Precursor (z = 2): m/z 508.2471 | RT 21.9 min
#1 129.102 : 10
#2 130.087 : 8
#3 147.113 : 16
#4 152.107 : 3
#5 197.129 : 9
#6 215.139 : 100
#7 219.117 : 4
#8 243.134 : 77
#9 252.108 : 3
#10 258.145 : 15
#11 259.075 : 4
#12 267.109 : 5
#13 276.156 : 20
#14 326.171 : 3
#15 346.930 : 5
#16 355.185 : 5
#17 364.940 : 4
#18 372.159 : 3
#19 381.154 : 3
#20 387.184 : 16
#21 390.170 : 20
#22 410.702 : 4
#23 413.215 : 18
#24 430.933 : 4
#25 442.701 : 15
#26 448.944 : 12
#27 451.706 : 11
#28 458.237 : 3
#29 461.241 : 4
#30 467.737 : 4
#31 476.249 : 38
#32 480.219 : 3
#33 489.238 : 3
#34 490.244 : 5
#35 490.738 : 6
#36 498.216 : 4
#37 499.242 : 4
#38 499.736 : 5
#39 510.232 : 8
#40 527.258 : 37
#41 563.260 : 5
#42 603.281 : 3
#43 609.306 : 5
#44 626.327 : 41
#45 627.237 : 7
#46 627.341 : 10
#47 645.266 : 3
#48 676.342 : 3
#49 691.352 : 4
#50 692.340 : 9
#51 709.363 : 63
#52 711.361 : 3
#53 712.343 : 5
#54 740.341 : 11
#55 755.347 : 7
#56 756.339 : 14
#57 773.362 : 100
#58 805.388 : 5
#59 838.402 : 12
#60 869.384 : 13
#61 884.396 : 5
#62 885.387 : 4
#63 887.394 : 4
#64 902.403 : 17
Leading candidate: LEM(ox)VNHEK
How sure: 99%
Molecular formula: C42H70N12O15S | Theoretical neutral mass: 1014.4804 Da | Precursor error: -0.8 ppm | Source protein: Neurofilament medium polypeptide (NEFM, P07197) | Taxon: Homo sapiens
Matched peaks:
y_1-H2O+	129.10
y_1-NH3+	130.09
y_1+	147.11
a_2+	215.14
b_2+	243.13
NH internal	252.11
y_2-H2O+	258.15
HE internal	267.11
y_2+	276.16
b_3-CH4SO+	326.17
y_6-CH4SO++	355.19
b_3-H2O+	372.16
NHE internal	381.15
y_6++	387.18
b_3+	390.17
y_3+	413.22
y_7-H2O++	442.70
y_7++	451.71
a_4+	461.24
p-CH4SO++	476.25
VNHE internal	480.22
b_4+	489.24
M(ox)VNH internal	498.22
p-H2O++	499.24
p-NH3++	499.74
y_4-NH3+	510.23
y_4+	527.26
b_5+	603.28
y_5-NH3+	609.31
y_5+	626.33
b_6-CH4SO+	676.34
y_6-CH4SO+	709.36
a_6+	712.34
b_6+	740.34
y_6-H2O+	755.35
y_6-NH3+	756.34
y_6+	773.36
b_7-CH4SO+	805.39
y_7-CH4SO+	838.40
b_7+	869.38
y_7-H2O+	884.40
y_7+	902.40

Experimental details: organism=Homo sapiens. The fragments were produced by HCD.